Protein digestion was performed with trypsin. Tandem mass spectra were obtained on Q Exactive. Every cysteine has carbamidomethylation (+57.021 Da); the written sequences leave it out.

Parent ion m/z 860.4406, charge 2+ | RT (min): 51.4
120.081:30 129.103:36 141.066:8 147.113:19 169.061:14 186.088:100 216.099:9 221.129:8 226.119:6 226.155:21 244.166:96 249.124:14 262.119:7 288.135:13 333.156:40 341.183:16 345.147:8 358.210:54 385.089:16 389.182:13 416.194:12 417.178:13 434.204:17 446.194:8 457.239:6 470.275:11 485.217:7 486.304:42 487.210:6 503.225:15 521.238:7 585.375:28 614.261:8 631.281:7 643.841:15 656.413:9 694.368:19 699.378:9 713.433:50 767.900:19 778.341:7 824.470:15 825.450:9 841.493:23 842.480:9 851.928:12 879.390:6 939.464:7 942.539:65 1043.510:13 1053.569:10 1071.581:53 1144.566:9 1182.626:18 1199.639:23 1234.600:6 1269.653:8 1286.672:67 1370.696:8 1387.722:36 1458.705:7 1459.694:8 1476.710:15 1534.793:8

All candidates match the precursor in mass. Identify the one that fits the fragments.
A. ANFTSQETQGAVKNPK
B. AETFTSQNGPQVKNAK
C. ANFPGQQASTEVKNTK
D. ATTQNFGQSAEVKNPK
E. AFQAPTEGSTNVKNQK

A - ANFTSQETQGAVKNPK.

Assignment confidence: confident, 99%
Peak identities:
120.08,immonium F
129.10,y1-H2O
147.11,y1
169.06,b2-NH3
186.09,b2
216.10,SQ internal
221.13,FT-CO internal
226.16,y2-H2O
244.17,y2
249.12,FT internal
262.12,NF internal
333.16,b3
341.18,y3-NH3
358.21,y3
416.19,b4-H2O
417.18,b4-NH3
434.20,b4
486.30,y4
503.23,b5-H2O
521.24,b5
585.38,y5
631.28,b6-H2O
643.84,y12^2+
656.41,y6
694.37,y13^2+
713.43,y7
767.90,y14^2+
778.34,b7
824.47,y8-NH3
841.49,y8
851.93,precursor-NH3^2+
879.39,b8
942.54,y9
1053.57,y10-H2O
1071.58,y10
1182.63,y11-NH3
1199.64,y11
1269.65,y12-NH3
1286.67,y12
1370.70,y13-NH3
1387.72,y13
1458.71,b14-H2O
1459.69,b14-NH3
1476.71,b14
1534.79,y14